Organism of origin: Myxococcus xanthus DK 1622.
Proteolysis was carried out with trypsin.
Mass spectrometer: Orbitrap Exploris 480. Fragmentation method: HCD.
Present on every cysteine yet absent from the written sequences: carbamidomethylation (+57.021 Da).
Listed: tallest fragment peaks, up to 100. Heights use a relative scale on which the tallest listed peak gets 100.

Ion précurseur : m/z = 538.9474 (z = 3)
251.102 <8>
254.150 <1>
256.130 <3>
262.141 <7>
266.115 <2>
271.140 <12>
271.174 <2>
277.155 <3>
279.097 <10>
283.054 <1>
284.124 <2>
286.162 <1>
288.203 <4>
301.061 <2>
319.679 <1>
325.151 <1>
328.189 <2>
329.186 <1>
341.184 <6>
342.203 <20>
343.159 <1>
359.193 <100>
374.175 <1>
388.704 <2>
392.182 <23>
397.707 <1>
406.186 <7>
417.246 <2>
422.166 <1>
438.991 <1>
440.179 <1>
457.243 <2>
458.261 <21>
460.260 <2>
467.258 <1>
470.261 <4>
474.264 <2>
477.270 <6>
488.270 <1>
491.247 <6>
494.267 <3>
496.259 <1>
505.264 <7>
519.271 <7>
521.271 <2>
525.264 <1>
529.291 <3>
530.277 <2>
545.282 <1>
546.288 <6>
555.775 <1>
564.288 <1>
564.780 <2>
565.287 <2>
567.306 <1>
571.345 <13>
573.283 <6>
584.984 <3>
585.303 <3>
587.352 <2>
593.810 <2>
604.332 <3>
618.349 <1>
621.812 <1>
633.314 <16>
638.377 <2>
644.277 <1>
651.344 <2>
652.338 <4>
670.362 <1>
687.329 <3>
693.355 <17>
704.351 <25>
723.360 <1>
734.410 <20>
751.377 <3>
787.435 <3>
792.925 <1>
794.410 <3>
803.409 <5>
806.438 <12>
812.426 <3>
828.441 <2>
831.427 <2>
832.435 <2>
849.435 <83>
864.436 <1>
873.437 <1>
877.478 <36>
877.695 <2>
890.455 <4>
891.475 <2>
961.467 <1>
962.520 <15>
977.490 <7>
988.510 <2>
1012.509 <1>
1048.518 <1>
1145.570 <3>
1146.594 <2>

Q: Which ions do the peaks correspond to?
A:
406.186 → y3
470.261 → b5
519.271 → y4
564.288 → y11-H2O++
564.780 → y11-NH3++
565.287 → y11-NH3++ M+1
567.306 → b6
573.283 → y11++
633.314 → y5
687.329 → y6-NH3
704.351 → y6
794.410 → b9-H2O
803.409 → y7
812.426 → b9
873.437 → y8-NH3
890.455 → y8
977.490 → y9
1048.518 → y10
1145.570 → y11

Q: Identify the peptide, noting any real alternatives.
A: AAVIDPASSVANLCAR [0.99]
Likely co-fragmented peptide: LLDYIVPDK, 2+, precursor 538.31. Ions: y2 262.141, b3 342.203, y3 359.193, y4 458.261, b4 505.264, y5 571.345, b5 618.349, y6 734.410, y7 849.435, y8 962.520